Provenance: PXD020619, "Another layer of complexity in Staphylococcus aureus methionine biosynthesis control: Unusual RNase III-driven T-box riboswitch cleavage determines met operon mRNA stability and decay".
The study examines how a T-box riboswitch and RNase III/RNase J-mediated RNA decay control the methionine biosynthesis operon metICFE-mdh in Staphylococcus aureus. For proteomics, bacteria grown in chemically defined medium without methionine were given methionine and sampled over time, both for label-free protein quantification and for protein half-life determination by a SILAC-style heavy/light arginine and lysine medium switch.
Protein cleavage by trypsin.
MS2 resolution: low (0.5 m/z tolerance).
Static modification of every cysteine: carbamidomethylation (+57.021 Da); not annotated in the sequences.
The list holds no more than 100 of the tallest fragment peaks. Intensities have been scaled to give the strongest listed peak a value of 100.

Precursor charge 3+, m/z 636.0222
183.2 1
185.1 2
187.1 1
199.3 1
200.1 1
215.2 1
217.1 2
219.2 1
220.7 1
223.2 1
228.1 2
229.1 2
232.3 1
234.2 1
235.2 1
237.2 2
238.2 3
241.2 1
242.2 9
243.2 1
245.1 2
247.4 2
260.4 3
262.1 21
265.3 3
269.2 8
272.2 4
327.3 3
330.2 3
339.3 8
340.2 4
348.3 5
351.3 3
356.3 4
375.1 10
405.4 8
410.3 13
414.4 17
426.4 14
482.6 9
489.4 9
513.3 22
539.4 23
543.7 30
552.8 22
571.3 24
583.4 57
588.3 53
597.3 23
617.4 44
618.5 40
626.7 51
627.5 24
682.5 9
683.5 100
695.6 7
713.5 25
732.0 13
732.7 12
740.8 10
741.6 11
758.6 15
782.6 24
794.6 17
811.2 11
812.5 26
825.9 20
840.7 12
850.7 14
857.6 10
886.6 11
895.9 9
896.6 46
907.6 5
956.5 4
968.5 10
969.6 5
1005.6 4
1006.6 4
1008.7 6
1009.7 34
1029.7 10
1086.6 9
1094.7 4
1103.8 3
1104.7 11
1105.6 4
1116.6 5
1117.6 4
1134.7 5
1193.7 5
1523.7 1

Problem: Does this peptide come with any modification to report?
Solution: Yes. Mods: a heavy SILAC label on K2 and a heavy SILAC label on R17.

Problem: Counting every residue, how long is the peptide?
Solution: It contains 17 residues.

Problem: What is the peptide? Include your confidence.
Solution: FK[+8.0142]NDQINILVATDVAAR[+10.0083] (very strong)

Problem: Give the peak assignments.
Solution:
| m/z | ion |
|---|---|
| 185.1 | y1 |
| 238.2 | y2-H2O |
| 327.3 | y3 |
| 426.4 | y4 |
| 482.6 | b8-H2O(2+) |
| 513.3 | b4 |
| 588.3 | b10-H2O(2+) |
| 597.3 | b10(2+) |
| 683.5 | b12(2+) |
| 695.6 | y7-H2O |
| 713.5 | y7 |
| 732.0 | b13-H2O(2+) |
| 740.8 | b13(2+) |
| 812.5 | y8 |
| 825.9 | b15(2+) |
| 907.6 | y9-H2O |
| 1094.7 | b9 |
| 1134.7 | y11-H2O |
| 1193.7 | b10 |

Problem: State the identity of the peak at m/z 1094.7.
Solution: The peak at m/z 1094.7 comes from b9, that is, the first 9 residues (FKNDQINIL), charge 1+.

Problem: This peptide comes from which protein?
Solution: DEAD-box ATP-dependent RNA helicase CshA (cshA, Q99SH6), residues 286 to 302.

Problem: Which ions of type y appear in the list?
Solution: y1, y3, y4, y7 and y8.